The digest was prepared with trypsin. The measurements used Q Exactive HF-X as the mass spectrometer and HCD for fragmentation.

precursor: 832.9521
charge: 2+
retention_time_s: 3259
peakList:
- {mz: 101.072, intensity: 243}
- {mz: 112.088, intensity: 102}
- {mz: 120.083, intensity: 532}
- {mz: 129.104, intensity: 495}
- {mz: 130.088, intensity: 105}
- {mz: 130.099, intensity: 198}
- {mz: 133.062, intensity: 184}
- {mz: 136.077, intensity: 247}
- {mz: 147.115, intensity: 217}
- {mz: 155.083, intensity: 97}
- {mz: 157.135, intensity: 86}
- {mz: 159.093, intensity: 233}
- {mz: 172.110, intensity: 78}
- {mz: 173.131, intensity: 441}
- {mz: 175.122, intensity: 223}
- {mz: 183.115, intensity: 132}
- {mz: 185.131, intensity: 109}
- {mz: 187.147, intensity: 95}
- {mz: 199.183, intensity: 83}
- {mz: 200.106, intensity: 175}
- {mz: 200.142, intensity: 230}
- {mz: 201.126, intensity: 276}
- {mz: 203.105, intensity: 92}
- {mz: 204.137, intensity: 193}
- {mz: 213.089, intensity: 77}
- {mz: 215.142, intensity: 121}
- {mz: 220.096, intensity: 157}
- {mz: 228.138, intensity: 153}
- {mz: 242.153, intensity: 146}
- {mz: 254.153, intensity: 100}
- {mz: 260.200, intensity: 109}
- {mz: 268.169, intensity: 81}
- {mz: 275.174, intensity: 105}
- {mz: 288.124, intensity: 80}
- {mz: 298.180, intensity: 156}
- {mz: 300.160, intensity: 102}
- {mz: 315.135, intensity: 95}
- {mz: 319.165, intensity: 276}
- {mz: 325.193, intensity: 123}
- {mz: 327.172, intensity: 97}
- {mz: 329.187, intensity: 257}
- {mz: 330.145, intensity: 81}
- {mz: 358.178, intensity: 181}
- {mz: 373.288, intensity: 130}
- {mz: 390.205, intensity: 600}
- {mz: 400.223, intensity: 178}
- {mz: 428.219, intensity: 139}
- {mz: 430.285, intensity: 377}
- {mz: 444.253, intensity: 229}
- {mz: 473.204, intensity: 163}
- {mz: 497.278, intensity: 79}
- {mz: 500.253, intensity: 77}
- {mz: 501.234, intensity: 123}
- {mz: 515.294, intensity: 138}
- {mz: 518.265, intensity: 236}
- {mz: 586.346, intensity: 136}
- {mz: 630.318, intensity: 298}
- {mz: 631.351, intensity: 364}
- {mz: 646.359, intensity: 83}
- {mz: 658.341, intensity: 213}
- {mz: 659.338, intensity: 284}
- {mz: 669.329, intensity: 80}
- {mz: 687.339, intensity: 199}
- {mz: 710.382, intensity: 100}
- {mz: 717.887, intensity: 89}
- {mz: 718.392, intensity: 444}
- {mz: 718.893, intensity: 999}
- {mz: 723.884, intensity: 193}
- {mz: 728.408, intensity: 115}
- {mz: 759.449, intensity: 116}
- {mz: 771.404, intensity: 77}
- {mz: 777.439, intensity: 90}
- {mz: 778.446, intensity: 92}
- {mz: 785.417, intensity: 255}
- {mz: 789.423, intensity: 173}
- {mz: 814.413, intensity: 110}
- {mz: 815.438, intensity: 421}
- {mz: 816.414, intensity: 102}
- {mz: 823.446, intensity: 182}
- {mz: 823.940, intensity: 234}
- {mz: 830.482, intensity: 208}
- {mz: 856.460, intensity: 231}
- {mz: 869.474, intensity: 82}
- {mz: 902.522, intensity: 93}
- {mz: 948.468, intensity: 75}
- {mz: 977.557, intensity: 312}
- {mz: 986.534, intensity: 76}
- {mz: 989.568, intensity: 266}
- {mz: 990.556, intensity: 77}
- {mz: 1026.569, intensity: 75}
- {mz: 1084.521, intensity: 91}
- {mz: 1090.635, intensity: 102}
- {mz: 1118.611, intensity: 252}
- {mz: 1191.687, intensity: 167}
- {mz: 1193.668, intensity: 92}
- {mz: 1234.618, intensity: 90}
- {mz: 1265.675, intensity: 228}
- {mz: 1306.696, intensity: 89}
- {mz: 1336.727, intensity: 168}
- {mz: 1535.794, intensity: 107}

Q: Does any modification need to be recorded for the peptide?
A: None to report.

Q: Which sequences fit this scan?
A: TVQAFESTDEAIIIK
Certainty: confident, 99%
Not ruled out: none in contention

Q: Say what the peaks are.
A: [(120.083, "imm(F)"), (129.104, "y1-H2O"), (173.131, "a2"), (201.126, "b2"), (989.568, "y9"), (329.187, "b3"), (1118.611, "y10"), (101.072, "imm(Q)"), (823.940, "precursor-H2O 2+"), (1265.675, "y11"), (147.115, "y1"), (723.884, "y13-H2O 2+"), (400.223, "b4"), (1336.727, "y12"), (183.115, "b2-H2O"), (373.288, "y3"), (260.200, "y2"), (130.088, "y1-NH3"), (902.522, "y8")]

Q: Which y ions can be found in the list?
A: y1, y2, y3, y8, y9, y10, y11 and y12.

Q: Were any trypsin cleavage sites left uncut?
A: None.

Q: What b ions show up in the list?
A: b2, b3 and b4.

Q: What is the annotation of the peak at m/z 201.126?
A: It is b2 at m/z 201.126: the first 2 residues (TV), charge 1+.